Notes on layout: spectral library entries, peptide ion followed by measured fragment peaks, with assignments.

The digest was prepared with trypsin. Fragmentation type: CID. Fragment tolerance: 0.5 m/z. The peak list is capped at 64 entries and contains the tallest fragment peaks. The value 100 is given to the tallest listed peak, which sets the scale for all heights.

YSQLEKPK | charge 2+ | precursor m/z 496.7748
178.07[5%]
216.04[4%]
223.18[11%] a2
226.13[8%] y2-H2O
230.10[10%]
231.08[10%]
244.16[21%] y2
251.16[9%] b2
294.08[4%]
346.18[5%]
353.93[14%]
361.10[12%] b3-H2O
362.97[53%]
363.76[7%]
368.26[12%]
369.22[8%]
372.09[44%] y6(2+)
373.23[5%]
379.19[11%] b3
381.24[10%]
382.34[7%]
383.18[21%]
397.17[37%]
406.28[4%]
415.35[36%] y7(2+)
440.06[7%]
464.22[9%]
465.27[6%]
467.51[5%]
468.27[29%]
470.34[25%]
471.37[7%]
472.39[6%]
474.51[10%]
475.39[4%]
478.39[36%]
479.34[52%]
480.34[8%]
483.37[9%] y4-H2O
484.45[4%]
487.12[29%]
488.01[100%] prec-H2O(2+)
488.80[11%]
501.48[5%] y4
575.17[5%]
603.31[7%] b5-H2O
614.44[58%] y5
615.45[14%] y5+i
621.37[17%] b5
637.49[14%]
724.54[5%] y6-H2O
725.45[8%] y6-NH3
729.46[5%]
742.49[34%] y6
743.52[12%] y6+i
745.53[6%]
749.46[5%] b6
761.44[29%]
762.43[13%]
763.58[22%]
764.53[5%]
829.53[16%] y7
830.51[5%] y7+i
864.52[5%]
Confidence: 99%

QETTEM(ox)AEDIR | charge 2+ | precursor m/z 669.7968
258.20[1%]
288.18[6%] y2
331.27[1%]
340.10[2%]
396.24[2%]
403.28[5%] y3
414.27[4%]
425.15[2%]
432.16[4%] a4
453.20[3%]
471.30[5%]
489.17[5%]
490.90[1%]
532.28[3%] y4
541.52[3%]
554.14[1%]
572.23[1%]
603.41[4%] y5
605.41[1%]
615.77[2%]
629.42[2%]
634.39[3%]
643.11[2%]
646.10[1%]
651.23[4%]
652.20[13%]
653.25[2%]
660.96[100%] prec-H2O(2+)
662.05[2%]
719.18[1%]
750.41[5%] y6
790.24[2%] b7-NH3
879.40[3%] y7
919.30[2%] b8-NH3
980.29[2%]
1033.39[3%] b9-H2O
1034.22[2%] b9-H2O+i
1051.21[4%]
1081.38[3%] y9
1147.19[6%]
1148.06[1%]
Confidence: 99%